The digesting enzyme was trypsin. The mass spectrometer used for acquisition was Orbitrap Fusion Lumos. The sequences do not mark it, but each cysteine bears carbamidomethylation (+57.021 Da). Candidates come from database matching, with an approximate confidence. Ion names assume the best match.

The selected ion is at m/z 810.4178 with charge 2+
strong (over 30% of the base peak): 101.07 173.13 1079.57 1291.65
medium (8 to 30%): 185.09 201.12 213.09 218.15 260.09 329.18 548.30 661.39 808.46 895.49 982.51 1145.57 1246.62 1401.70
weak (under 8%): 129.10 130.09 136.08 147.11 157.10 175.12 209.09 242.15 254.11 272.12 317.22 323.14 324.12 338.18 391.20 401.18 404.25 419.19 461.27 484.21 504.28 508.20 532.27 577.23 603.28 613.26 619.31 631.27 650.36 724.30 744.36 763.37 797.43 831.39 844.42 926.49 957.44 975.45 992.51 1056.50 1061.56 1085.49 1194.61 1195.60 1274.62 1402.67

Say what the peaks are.
y1	147.11
y2	218.15
y3	317.22
y4	404.25
y5	461.27
y6	548.30
y7	661.39
y8	808.46
y9	895.49
y10	982.51
y11	1079.57
y12	1194.61
y13	1291.65
b2	201.12
b3	329.18
b14	1402.67
y1-H2O	129.10
y1-NH3	130.09
y11-H2O	1061.56
y13-NH3	1274.62
y14-H2O	1401.70
a2	173.13
int. PS-CO	157.10
int. PS	185.09
int. PD	213.09
int. LQ	242.15
int. PSS-H2O	254.11
int. PSS	272.12
int. PSSF	419.19
int. PSSFI	532.27
int. PSSFIS	619.31
int. PDPSSF	631.27
imm. Q	101.07

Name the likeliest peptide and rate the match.
SLQPDPSSFISGSVAK, confident, 99%

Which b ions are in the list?
b2, b3 and b14.

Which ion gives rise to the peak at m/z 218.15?
The ion y2 accounts for m/z 218.15: the last 2 residues (AK), charge 1+.

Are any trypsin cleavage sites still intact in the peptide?
Zero.

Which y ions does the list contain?
y1, y2, y3, y4, y5, y6, y7, y8, y9, y10, y11, y12 and y13.